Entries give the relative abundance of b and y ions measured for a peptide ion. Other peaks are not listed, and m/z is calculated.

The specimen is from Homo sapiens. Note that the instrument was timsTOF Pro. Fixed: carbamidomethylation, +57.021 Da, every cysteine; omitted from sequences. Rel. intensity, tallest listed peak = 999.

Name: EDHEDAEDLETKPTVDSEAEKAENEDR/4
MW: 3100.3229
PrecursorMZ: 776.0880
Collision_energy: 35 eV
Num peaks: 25
290.1459 532 y2
382.1357 880 b3
431.2067 486 y7++
511.1783 843 b4
531.2465 632 y9++
533.2314 669 y4
639.2839 852 y11++
662.2740 495 y5
697.2424 440 b6
706.7943 192 b12++
733.3111 568 y6
796.8553 559 y14++
826.2850 394 b7
845.3818 559 y15++
861.4061 284 y7
941.3119 999 b8
956.4081 871 b17++
959.9531 266 y17++
990.4487 422 y8
1020.9294 898 b18++
1024.4744 403 y18++
1061.4858 403 y9
1120.9694 449 b20++
1138.5299 110 y20++
1183.4386 385 b10

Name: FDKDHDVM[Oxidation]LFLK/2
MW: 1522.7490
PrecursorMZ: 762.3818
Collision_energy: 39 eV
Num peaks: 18
260.1969 606 y2
391.1976 844 b3
407.2653 999 y3
506.2245 547 b4
520.3494 476 y4
643.2834 809 b5
667.3848 357 y5
758.3104 642 b6
766.4532 464 y6
857.3788 309 b7
881.4801 488 y7
1004.4142 809 b8
1018.5390 928 y8
1117.4983 262 b9
1133.5659 297 y9
1264.5667 642 b10
1376.6879 131 y11
1377.6508 725 b11

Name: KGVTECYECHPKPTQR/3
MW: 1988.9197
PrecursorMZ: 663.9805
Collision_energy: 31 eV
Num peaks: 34
285.1921 309 b3
303.1775 105 y2
315.1901 241 y5++
363.7165 199 y6++
386.2398 70 b4
404.2252 177 y3
432.2459 112 y7++
501.2780 999 y4
512.2613 180 y8++
515.2824 119 b5
564.2285 90 b9++
576.7826 270 y9++
629.3729 321 y5
632.7579 143 b10++
658.3142 292 y10++
675.3130 70 b6
681.2843 236 b11++
726.4257 598 y6
738.3295 190 y11++
745.3318 153 b12++
802.8508 112 y12++
838.3763 170 b7
844.3820 78 b14++
853.3747 182 y13++
863.4846 24 y7
902.9089 260 y14++
908.4113 126 b15++
931.4196 382 y15++
967.4189 190 b8
1023.5153 107 y8
1127.4496 119 b9
1152.5579 53 y9
1264.5085 158 b10
1315.6212 117 y10

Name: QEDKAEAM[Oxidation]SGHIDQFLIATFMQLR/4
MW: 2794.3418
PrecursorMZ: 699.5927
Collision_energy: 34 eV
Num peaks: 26
251.1188 407 b4++
274.1547 136 y4++
288.2030 156 y2
398.2127 354 y6++
416.2616 308 y3
433.7313 296 y7++
460.1949 201 b8++
532.2217 201 b10++
547.3021 999 y4
600.7511 275 b11++
620.3495 115 y10++
657.2932 243 b12++
694.3705 703 y5
701.3101 288 b6
714.8066 317 b13++
778.8359 366 b14++
795.4182 539 y6
852.3701 288 b15++
866.4553 608 y7
908.9122 206 b16++
965.4542 41 b17++
979.5394 280 y8
1000.9728 214 b18++
1063.4360 230 b10
1092.6234 99 y9
1367.7504 148 y11

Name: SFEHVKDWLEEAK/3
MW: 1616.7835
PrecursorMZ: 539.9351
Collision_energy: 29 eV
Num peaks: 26
218.1499 310 y2
235.1077 126 b2
347.1925 237 y3
364.1503 242 b3
388.2029 326 y6++
476.2351 631 y4
501.2092 442 b4
509.7638 389 y8++
515.2430 310 b8++
559.2980 379 y9++
571.7851 210 b9++
589.3192 999 y5
600.2776 505 b5
627.8275 363 y10++
636.3064 331 b10++
692.3488 715 y11++
700.8277 741 b11++
728.3726 116 b6
765.8830 216 y12++
775.3985 520 y6
843.3995 168 b7
890.4254 247 y7
1018.5204 53 y8
1029.4789 137 b8
1142.5629 53 b9
1271.6055 179 b10

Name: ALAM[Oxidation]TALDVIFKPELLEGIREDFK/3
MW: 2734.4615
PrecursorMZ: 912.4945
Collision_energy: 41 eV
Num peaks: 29
256.1656 748 b3
294.1812 452 y2
403.2010 452 b4
432.7323 672 y7++
504.2487 722 b5
575.2858 383 b6
688.3698 289 b7
694.3519 364 y5
694.3864 157 b13++
723.3854 999 y12++
787.4329 258 y13++
803.3968 245 b8
860.9670 320 y14++
864.4574 446 y7
902.4652 75 b9
917.5091 377 y15++
965.0237 75 b18++
967.0433 521 y16++
1015.5493 635 b10
1021.5657 201 b19++
1024.5568 346 y17++
1081.0988 295 y18++
1116.6173 195 y19++
1167.1412 421 y20++
1219.6681 264 y10
1240.6589 302 y21++
1276.1775 283 y22++
1332.7195 138 y23++
1387.7654 452 b13

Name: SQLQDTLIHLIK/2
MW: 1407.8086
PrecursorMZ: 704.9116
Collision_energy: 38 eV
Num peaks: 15
216.0979 999 b2
260.1969 508 y2
329.1819 411 b3
373.2809 434 y3
457.2405 411 b4
510.3398 485 y4
623.4239 63 y5
673.3151 126 b6
786.3992 63 b7
837.5557 291 y7
899.4833 228 b8
952.5826 285 y8
1080.6411 57 y9
1149.6262 200 b10
1193.7252 291 y10

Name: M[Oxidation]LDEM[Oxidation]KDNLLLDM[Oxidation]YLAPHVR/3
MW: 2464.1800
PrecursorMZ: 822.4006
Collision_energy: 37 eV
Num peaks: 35
254.6532 394 y4++
274.1874 184 y2
376.1537 297 b3
411.2463 374 y3
428.2454 225 y7++
501.7631 405 y8++
505.1963 241 b4
505.2019 446 b8++
508.2990 999 y4
559.2766 277 y9++
561.7439 359 b9++
579.3362 948 y5
615.8186 230 y10++
618.2859 292 b10++
652.2317 164 b5
672.3607 225 y11++
674.8280 282 b11++
692.4202 318 y6
732.3414 348 b12++
780.3267 67 b6
785.9241 102 y13++
805.8591 292 b13++
855.4835 559 y7
887.3908 266 b14++
895.3536 394 b7
943.9329 230 b15++
981.0028 261 y16++
1002.5189 302 y8
1009.3965 297 b8
1103.0376 312 y18++
1117.5459 210 y9
1122.4806 292 b9
1159.5796 138 y19++
1230.6300 102 y10
1348.6487 246 b11

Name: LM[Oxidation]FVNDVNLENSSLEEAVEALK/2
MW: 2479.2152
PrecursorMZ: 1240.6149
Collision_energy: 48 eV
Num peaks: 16
408.1952 115 b3
460.2766 643 y4
507.2636 999 b4
559.3450 333 y5
621.3065 321 b5
630.3821 689 y6
736.3334 299 b6
759.4247 413 y7
835.4019 643 b7
888.4673 321 y8
1062.5288 436 b9
1175.6154 264 y11
1191.5714 138 b10
1289.6583 276 y12
1392.6464 655 b12
1418.7009 494 y13

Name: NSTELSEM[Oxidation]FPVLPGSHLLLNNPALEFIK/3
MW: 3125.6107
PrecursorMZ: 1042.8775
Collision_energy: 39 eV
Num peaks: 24
260.1969 614 y2
407.2653 301 y3
432.1725 710 b4
536.3079 120 y4
545.2566 999 b5
632.2886 758 b6
761.3312 818 b7
817.4818 565 y7
871.9064 746 b16++
881.9962 794 y16++
908.3666 638 b8
931.5247 301 y8
938.5382 806 y17++
1036.5988 746 y19++
1045.5676 493 y9
1055.4351 481 b9
1110.1329 289 y20++
1158.6517 638 y10
1183.6506 686 y21++
1248.1720 938 y22++
1271.7358 313 y11
1291.6880 517 y23++
1348.2300 650 y24++
1364.6403 565 b12

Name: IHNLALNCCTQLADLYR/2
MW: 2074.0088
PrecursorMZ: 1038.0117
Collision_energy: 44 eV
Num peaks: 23
251.1503 512 b2
338.1823 420 y2
365.1932 747 b3
451.2664 554 y3
478.2773 772 b4
549.3143 210 b5
566.2933 604 y4
637.3304 411 y5
662.3984 999 b6
750.4145 395 y6
776.4413 84 b7
878.4730 353 y7
936.4720 655 b8
979.5208 688 y8
1096.5027 520 b9
1139.5514 92 y9
1197.5503 395 b10
1299.5820 344 y10
1325.6089 176 b11
1413.6250 420 y11
1438.6930 269 b12
1526.7090 84 y12
1597.7461 462 y13